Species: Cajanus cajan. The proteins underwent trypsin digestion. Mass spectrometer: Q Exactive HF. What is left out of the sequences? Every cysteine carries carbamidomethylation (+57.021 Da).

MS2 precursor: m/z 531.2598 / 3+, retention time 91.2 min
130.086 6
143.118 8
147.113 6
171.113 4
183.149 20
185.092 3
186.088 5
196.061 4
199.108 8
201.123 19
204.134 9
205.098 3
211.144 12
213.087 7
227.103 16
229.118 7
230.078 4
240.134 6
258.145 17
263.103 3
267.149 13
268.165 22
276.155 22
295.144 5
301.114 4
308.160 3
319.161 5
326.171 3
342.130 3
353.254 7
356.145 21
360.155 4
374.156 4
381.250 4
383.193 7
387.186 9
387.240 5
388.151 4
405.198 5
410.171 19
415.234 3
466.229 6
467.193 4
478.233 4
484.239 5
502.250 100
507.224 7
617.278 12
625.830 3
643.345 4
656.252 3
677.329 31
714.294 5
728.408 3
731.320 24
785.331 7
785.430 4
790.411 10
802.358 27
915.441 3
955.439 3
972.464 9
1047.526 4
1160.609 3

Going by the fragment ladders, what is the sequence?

The 3+ precursor ion, m/z 531.2598, has neutral mass 1590.758 Da.

Start at 19.018 (water plus a proton) and follow the y series from the C-terminus:
y1 147.113: +128.095 = K
y2 276.155: +129.042 = E
y3 405.198: +129.043 = E
y4 502.250: +97.052 = P
y5 617.278: +115.028 = D
y6 731.320: +114.042 = N
y7 802.358: +71.038 = A
y8 915.441: +113.083 = L/I
y9 972.464: +57.023 = G
Taking the last y ion from MH+ leaves 619.30 = a gap that this step does not resolve

The b ladder begins at 1.007 (a proton) and is read from the N-terminus:
b2 295.144: +294.137 = tentatively F + F
b3 410.171: +115.027 = D
b4 507.224: +97.053 = P
b6 677.329: +170.105 = perhaps A + V, or G + L/I (order unknown)
b7 790.411: +113.082 = L/I

b 507.224 plus y 972.464 differs from the neutral mass plus two protons by 113.08 = L/I

The steps fix {294.137}DPLGLANDPEEK, where a mass stands for residues that they leave open. L stands for leucine or isoleucine, which have the same mass.

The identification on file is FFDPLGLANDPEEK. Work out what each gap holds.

- FF: calculated 294.137, observed 294.137
The peptide's calculated mass is 1590.757 Da.

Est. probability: 99%
Labelled peaks:
130.086 y1-NH3+
143.118 internal LG-CO
147.113 y1+
171.113 internal LG
183.149 internal PL-CO
185.092 internal DP-CO
186.088 internal AN
199.108 internal PE-CO
211.144 internal PL
213.087 internal DP
227.103 internal PE
230.078 internal ND
258.145 y2-H2O+
263.103 internal FD
267.149 a2+
268.165 internal PLG
276.155 y2+
295.144 b2+
301.114 internal AND
326.171 internal DPL
342.130 internal DPE
356.145 internal PEE
360.155 internal FDP
381.250 internal PLGL
383.193 internal DPLG
387.186 y3-H2O+
405.198 y3+
410.171 b3+
484.239 y4-H2O+
502.250 y4+
507.224 b4+
617.278 y5+
677.329 b6+
714.294 y6-NH3+
731.320 y6+
785.331 y7-NH3+
790.411 b7+
802.358 y7+
915.441 y8+
955.439 y9-NH3+
972.464 y9+